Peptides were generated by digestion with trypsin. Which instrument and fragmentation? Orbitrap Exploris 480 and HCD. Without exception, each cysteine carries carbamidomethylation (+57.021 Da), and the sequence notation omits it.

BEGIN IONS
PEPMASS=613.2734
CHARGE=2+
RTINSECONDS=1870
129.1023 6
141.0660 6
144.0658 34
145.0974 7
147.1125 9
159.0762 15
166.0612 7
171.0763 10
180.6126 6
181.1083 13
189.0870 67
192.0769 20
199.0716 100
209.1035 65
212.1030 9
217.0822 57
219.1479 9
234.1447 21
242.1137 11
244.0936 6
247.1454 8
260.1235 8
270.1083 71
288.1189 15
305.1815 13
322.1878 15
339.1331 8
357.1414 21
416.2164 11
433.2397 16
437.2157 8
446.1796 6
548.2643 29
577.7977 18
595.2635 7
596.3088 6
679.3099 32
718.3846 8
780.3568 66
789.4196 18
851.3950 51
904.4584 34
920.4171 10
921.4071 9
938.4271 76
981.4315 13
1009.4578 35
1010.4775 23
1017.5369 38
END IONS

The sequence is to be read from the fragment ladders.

Since the precursor at m/z 613.2734 has charge 2+, its neutral mass is 1224.532 Da.

y ladder (C-terminus first), start = water + proton (19.018):
y1 147.1125: +128.0947 = K
y2 234.1447: +87.0322 = S
y3 305.1815: +71.0368 = A
y4 433.2397: +128.0582 = Q
y5 548.2643: +115.0246 = D
y6 679.3099: +131.0456 = M
y7 780.3568: +101.0469 = T
y8 851.3950: +71.0382 = A
y9 938.4271: +87.0321 = S
y10 1009.4578: +71.0307 = A
Last y -> MH+ (whole peptide): 216.08 = maybe D + T, or E + S; order not shown

From the N-terminus, the b series, with one proton (1.007) as its origin:
b2 217.0822: +216.0749 = maybe D + T, or E + S; order not shown
b3 288.1189: +71.0367 = A

That gives <gap 216.0749>ASATMDQASK; these steps do not settle the rest.

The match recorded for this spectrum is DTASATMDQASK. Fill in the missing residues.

DT weighs 216.075, for the gap of 216.0749.
Total: 1224.529 Da calculated, 1224.532 Da from the precursor.

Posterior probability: 99%
Fragment assignments: 147.1125 y1, 234.1447 y2, 305.1815 y3, 433.2397 y4, 548.2643 y5, 679.3099 y6, 780.3568 y7, 851.3950 y8, 938.4271 y9, 1009.4578 y10, 217.0822 b2, 288.1189 b3, 129.1023 y1-H2O, 416.2164 y4-NH3, 920.4171 y9-H2O, 921.4071 y9-NH3, 199.0716 b2-H2O, 270.1083 b3-H2O, 357.1414 b4-H2O, 189.0870 a2, 260.1235 a3, 141.0660 int(AS-H2O), 159.0762 int(AS), 244.0936 int(DQ)